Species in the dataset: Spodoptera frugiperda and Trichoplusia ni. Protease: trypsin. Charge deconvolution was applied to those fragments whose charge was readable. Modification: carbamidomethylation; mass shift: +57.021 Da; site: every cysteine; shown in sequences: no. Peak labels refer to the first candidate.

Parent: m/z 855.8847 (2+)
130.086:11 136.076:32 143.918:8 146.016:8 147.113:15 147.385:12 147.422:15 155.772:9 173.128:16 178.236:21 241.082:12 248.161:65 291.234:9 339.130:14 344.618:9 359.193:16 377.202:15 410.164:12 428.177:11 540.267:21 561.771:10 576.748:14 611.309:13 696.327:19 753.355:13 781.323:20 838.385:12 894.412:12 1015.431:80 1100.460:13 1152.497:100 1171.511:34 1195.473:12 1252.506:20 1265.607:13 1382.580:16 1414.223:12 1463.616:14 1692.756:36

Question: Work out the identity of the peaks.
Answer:
m/z 130.09: y1-NH3+
m/z 136.08: Imm-Y
m/z 147.11: y1+
m/z 248.16: y2+
m/z 359.19: y3-H2O+
m/z 377.20: y3+
m/z 428.18: b5-H2O+
m/z 540.27: y4+
m/z 576.75: y10++
m/z 611.31: y5+
m/z 696.33: b7+
m/z 753.36: b8+
m/z 1015.43: y9+
m/z 1100.46: b11+
m/z 1152.50: y10+
m/z 1171.51: b12+
m/z 1265.61: y11+
m/z 1463.62: b14+

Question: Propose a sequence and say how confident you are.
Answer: EASSALHGDTMAYETK
Estimated confidence: almost certain, 99%
Close rivals: none found